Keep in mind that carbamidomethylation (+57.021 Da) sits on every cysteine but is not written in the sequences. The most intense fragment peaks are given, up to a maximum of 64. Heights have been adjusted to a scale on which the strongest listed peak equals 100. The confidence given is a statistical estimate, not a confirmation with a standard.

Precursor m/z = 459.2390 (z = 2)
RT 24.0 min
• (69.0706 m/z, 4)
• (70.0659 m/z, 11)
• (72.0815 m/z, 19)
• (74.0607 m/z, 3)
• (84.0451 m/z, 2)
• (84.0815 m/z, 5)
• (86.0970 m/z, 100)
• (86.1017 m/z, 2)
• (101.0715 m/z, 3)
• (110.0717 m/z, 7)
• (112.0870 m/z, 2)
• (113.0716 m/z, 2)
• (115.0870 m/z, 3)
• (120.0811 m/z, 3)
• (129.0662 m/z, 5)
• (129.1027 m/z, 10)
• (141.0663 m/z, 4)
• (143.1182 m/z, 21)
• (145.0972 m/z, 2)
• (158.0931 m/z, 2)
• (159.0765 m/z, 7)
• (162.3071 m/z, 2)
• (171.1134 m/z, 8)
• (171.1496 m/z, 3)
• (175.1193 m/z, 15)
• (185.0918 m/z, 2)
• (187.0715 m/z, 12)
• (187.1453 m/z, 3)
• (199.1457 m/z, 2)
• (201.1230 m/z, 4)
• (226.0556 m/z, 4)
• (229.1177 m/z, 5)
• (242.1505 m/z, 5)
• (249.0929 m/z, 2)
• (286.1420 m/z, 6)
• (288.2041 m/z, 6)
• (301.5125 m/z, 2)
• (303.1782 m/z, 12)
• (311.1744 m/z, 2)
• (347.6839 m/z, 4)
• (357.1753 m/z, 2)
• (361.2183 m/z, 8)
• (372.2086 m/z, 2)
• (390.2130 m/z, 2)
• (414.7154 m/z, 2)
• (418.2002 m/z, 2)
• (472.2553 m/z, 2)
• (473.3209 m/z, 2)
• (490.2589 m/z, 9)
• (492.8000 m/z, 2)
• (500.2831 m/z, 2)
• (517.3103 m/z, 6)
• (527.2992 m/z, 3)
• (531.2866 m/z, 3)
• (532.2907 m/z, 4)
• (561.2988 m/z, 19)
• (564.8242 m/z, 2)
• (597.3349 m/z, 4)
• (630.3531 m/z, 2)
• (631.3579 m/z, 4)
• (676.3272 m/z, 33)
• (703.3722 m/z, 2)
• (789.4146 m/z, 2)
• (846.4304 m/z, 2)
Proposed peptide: AGIDAESVR, probability 99%
Molecular formula: C37H64N12O15; Calculated mass: 916.4614 Da; Error: +2.2 ppm; Matched intensity: 67%; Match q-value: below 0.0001; Neutral mass: 916.463 Da; Residues whose order the peaks leave open: S7-V8
Fragment ions:
• (69.0706 m/z, 4) <unknown>
• (70.0659 m/z, 11) <unknown>
• (72.0815 m/z, 19) <Imm-V>
• (74.0607 m/z, 3) <unknown>
• (84.0451 m/z, 2) <Imm-E-H2O>
• (84.0815 m/z, 5) <unknown>
• (86.0970 m/z, 100) <Imm-L/I>
• (86.1017 m/z, 2) <unknown>
• (101.0715 m/z, 3) <a2>
• (110.0717 m/z, 7) <unknown>
• (112.0870 m/z, 2) <Imm-R-NH3>
• (113.0716 m/z, 2) <unknown>
• (115.0870 m/z, 3) <unknown>
• (120.0811 m/z, 3) <unknown>
• (129.0662 m/z, 5) <b2>
• (129.1027 m/z, 10) <unknown>
• (141.0663 m/z, 4) <unknown>
• (143.1182 m/z, 21) <GI-CO internal>
• (145.0972 m/z, 2) <unknown>
• (158.0931 m/z, 2) <y1-NH3>
• (159.0765 m/z, 7) <DA-CO internal>
• (162.3071 m/z, 2) <unknown>
• (171.1134 m/z, 8) <GI internal>
• (171.1496 m/z, 3) <unknown>
• (175.1193 m/z, 15) <y1>
• (185.0918 m/z, 2) <unknown>
• (187.0715 m/z, 12) <DA internal>
• (187.1453 m/z, 3) <unknown>
• (199.1457 m/z, 2) <unknown>
• (201.1230 m/z, 4) <ID-CO internal>
• (226.0556 m/z, 4) <unknown>
• (229.1177 m/z, 5) <ID internal>
• (242.1505 m/z, 5) <b3>
• (249.0929 m/z, 2) <unknown>
• (286.1420 m/z, 6) <GID internal>
• (288.2041 m/z, 6) <unknown>
• (301.5125 m/z, 2) <unknown>
• (303.1782 m/z, 12) <unknown>
• (311.1744 m/z, 2) <unknown>
• (347.6839 m/z, 4) <unknown>
• (357.1753 m/z, 2) <b4>
• (361.2183 m/z, 8) <y3>
• (372.2086 m/z, 2) <unknown>
• (390.2130 m/z, 2) <unknown>
• (414.7154 m/z, 2) <y8-H2O++>
• (418.2002 m/z, 2) <unknown>
• (472.2553 m/z, 2) <y4-H2O>
• (473.3209 m/z, 2) <unknown>
• (490.2589 m/z, 9) <y4>
• (492.8000 m/z, 2) <unknown>
• (500.2831 m/z, 2) <unknown>
• (517.3103 m/z, 6) <unknown>
• (527.2992 m/z, 3) <unknown>
• (531.2866 m/z, 3) <unknown>
• (532.2907 m/z, 4) <unknown>
• (561.2988 m/z, 19) <y5>
• (564.8242 m/z, 2) <unknown>
• (597.3349 m/z, 4) <unknown>
• (630.3531 m/z, 2) <unknown>
• (631.3579 m/z, 4) <unknown>
• (676.3272 m/z, 33) <y6>
• (703.3722 m/z, 2) <unknown>
• (789.4146 m/z, 2) <y7>
• (846.4304 m/z, 2) <y8>

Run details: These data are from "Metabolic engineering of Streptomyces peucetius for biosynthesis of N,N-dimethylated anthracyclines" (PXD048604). Derived from Streptomyces peucetius subsp. caesius. Proteins were proteolysed with trypsin. Fragmentation by HCD; spectra measured on Q Exactive HF.